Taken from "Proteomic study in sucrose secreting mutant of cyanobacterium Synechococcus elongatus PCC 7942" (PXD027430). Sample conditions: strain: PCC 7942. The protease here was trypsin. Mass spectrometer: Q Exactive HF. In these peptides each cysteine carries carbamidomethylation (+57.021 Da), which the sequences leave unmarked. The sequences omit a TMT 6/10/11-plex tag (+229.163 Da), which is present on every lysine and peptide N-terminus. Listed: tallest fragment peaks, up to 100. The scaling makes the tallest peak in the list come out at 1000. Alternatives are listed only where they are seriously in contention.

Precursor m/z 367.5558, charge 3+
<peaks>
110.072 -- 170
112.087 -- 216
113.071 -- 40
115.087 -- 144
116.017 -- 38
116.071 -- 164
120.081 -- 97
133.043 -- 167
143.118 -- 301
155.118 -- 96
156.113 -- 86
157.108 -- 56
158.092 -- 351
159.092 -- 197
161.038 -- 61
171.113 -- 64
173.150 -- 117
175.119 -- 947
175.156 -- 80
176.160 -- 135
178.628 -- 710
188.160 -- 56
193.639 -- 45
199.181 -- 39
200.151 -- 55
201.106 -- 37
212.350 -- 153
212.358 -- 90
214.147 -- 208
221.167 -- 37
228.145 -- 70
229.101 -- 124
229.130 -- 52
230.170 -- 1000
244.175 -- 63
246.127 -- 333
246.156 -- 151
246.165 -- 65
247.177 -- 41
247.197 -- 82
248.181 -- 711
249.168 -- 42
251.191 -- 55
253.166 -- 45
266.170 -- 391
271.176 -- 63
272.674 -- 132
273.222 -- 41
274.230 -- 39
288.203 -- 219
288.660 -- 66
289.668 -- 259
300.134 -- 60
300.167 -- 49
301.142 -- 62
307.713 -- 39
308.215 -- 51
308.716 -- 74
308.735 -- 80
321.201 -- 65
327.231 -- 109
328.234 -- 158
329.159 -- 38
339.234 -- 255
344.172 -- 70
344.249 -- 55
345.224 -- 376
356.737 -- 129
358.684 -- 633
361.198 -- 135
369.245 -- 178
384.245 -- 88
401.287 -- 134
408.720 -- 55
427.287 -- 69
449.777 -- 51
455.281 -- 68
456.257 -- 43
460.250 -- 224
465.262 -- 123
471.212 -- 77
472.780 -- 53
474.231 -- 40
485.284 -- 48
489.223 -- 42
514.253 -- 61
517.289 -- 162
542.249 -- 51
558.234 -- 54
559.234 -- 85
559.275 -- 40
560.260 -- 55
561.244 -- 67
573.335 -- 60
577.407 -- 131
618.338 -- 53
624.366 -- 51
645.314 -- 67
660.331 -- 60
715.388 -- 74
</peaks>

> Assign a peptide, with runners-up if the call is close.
{"RPTGVWR": "confident"}

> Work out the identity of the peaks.
R-NH3 immonium 112.09 | y1-H2O 157.11 | y1-NH3 158.09 | W immonium 159.09 | y1 175.12 | b1^2+ 193.64 | cleaved tag 230.17 | b4^2+ 321.20 | y2-NH3 344.17 | y2 361.20 | y4 517.29 | y5 618.34 | b4-NH3 624.37 | y6 715.39

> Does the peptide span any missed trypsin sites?
No, none.

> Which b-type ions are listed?
b1 and b4.